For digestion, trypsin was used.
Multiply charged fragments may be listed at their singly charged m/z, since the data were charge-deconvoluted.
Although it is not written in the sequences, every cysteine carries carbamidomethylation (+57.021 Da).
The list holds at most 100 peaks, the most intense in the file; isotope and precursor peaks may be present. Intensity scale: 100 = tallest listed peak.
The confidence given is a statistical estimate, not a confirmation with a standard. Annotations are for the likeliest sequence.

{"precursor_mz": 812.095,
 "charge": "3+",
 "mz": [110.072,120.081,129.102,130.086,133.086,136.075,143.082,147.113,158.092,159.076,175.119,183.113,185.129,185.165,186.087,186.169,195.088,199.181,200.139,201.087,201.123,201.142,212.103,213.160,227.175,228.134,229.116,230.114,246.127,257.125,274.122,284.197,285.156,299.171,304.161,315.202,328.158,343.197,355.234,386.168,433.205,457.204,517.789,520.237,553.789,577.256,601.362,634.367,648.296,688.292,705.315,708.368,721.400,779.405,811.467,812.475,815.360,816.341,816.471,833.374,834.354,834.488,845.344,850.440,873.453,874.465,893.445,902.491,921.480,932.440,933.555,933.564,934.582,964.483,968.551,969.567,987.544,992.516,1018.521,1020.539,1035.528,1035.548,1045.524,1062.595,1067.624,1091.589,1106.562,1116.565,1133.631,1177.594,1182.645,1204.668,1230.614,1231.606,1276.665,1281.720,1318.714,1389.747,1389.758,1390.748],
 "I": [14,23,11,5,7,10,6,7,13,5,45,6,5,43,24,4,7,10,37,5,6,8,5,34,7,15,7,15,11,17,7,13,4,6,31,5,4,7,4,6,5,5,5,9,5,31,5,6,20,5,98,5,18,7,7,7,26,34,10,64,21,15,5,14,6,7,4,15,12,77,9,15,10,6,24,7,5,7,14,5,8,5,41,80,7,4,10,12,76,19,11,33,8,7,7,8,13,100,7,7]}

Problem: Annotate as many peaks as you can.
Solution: 175.119 is y1+ +R, 304.161 is y2+ +E, 433.205 is y3+ +E, 520.237 is y4+ +S, 577.256 is y5+ +G, 648.296 is y6+ +A, 705.315 is y7+ +G, 833.374 is y8+ +Q, 932.440 is y9+ +V, 1045.524 is y10+ +L, 1116.565 is y11+ +A, 1230.614 is y12+ +N, 213.160 is b2+ +LV, 284.197 is b3+ +A, 355.234 is b4+ +A, 634.367 is b7+ +AAH, 721.400 is b8+ +S, 834.488 is b9+ +L, 933.555 is b10+ +V, 1062.595 is b11+ +E, 1133.631 is b12+ +A, 1204.668 is b13+ +A, 1318.714 is b14+ +N, 1389.747 is b15+ +A, 158.092 is y1-NH3+, 688.292 is y7-NH3+, 815.360 is y8-H2O+, 816.341 is y8-NH3+, 816.471 is b9-H2O+, 185.165 is a2+, 143.082 is int AA, 183.113 is int SL-H2O, 185.129 is int AL, 186.087 is int AN, 200.139 is int VQ-CO, 201.087 is int EA, 201.123 is int SL, 228.134 is int VQ, 229.116 is int VE, 257.125 is int AAN, 285.156 is int VQG, 299.171 is int NAL, 386.168 is int EAAN, 110.072 is imm(H), 186.169 is a2+ isotope, 201.142 is int VQ-CO isotope, 1390.748 is b15+ isotope

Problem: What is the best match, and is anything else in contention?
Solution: LVAAAAHSLVEAANALVQGAGSEER, 99%

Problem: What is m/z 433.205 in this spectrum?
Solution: m/z 433.205 is due to y3+, that is, the last 3 residues (EER), charge 1+.

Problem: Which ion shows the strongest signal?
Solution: At m/z 1389.747 the ion is b15+, which denotes the first 15 residues (LVAAAAHSLVEAANA), charge 1+.

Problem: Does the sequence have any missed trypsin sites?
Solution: None were missed.

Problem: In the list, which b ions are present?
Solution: b2, b3, b4, b7, b8, b9, b10, b11, b12, b13, b14 and b15.